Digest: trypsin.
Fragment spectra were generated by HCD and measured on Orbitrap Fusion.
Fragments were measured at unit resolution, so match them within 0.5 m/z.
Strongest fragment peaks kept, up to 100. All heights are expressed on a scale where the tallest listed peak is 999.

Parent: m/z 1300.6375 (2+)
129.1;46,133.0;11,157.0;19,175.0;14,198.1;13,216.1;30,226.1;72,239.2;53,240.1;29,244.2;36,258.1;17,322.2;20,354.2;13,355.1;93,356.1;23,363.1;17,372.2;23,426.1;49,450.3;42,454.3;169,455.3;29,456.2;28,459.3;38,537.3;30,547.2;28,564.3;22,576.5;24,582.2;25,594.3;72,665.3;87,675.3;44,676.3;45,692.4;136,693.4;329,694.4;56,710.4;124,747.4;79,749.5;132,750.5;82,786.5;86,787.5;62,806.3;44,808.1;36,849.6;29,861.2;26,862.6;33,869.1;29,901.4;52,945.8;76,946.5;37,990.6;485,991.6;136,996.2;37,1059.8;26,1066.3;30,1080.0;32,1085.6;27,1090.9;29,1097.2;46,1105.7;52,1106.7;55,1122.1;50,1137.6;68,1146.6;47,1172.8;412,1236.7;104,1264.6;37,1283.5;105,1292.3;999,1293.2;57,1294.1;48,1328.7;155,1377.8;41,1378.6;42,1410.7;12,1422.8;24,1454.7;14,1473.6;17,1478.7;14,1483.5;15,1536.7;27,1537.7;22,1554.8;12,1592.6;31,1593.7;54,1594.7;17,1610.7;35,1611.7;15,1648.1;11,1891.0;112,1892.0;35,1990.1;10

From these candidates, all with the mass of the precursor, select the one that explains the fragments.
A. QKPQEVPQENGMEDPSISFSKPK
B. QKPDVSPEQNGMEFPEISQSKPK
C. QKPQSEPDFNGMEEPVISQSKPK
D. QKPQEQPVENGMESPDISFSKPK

A

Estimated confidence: secure
Ion assignments:
- y1-H2O, 129.1
- y2-H2O, 226.1
- b2-H2O, 239.2
- y2, 244.2
- y3-NH3, 355.1
- y3-NH3 iso1, 356.1
- y3, 372.2
- a4, 454.3
- y4, 459.3
- b5-NH3, 594.3
- y6-NH3, 676.3
- b6-H2O, 692.4
- y6, 693.4
- y6 iso1, 694.4
- b6, 710.4
- y9, 990.6
- y9 iso1, 991.6
- y10, 1105.7
- y21²⁺, 1172.8
- y22²⁺, 1236.7
- y13, 1422.8
- b13-NH3, 1478.7
- y14, 1536.7
- y14 iso1, 1537.7
- b14-H2O, 1592.6
- b14-NH3, 1593.7
- b14-NH3 iso1, 1594.7
- b14, 1610.7
- b14 iso1, 1611.7
- y17, 1891.0
- y17 iso1, 1892.0